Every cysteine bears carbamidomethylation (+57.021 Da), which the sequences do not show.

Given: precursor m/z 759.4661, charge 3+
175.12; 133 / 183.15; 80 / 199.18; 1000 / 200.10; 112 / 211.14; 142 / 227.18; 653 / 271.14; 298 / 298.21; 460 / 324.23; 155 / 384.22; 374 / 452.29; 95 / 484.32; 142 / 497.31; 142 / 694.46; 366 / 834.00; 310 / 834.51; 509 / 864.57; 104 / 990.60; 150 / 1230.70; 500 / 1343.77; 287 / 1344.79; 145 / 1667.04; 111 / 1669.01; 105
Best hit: ILAAGALPLIIGGDHGIPIPVLR
How sure: 0.90
Modifications: none
Chemical formula: C107H182N28O26
Calculated monoisotopic mass: 2275.3780 Da
Precursor error: -0.7 ppm
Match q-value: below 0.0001
Protein's organism: Paracoccus denitrificans
Measured neutral mass: 2275.376 Da
Stretches of unproven order: A4-A6, P8-I10, G12-H15, G16-I17, P18-I19, P20-L22
Marked peaks:
* 175.12 = y1
* 183.15 = internal LP-CO
* 199.18 = a2
* 200.10 = internal AAG
* 211.14 = internal LP
* 227.18 = b2
* 271.14 = internal AAGA
* 298.21 = b3
* 324.23 = internal LPL
* 484.32 = y4
* 497.31 = b6
* 694.46 = y6
* 834.00 = y16++
* 834.51 = y16++ 13C
* 864.57 = y8
* 1230.70 = y12
* 1343.77 = y13

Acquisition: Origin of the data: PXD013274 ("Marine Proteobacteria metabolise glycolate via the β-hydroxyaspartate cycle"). In terms of species, the sample is from Paracoccus denitrificans PD1222. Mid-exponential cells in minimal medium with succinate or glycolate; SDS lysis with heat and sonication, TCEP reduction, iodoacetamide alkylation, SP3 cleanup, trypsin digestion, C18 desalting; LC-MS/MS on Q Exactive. Recorded for this sample: strain: PD1222; material: cells; time: mid-exponential phase; extract: SDS lysate, tryptic peptides (SP3). The proteins were cleaved with trypsin. The measurements were made on Q Exactive.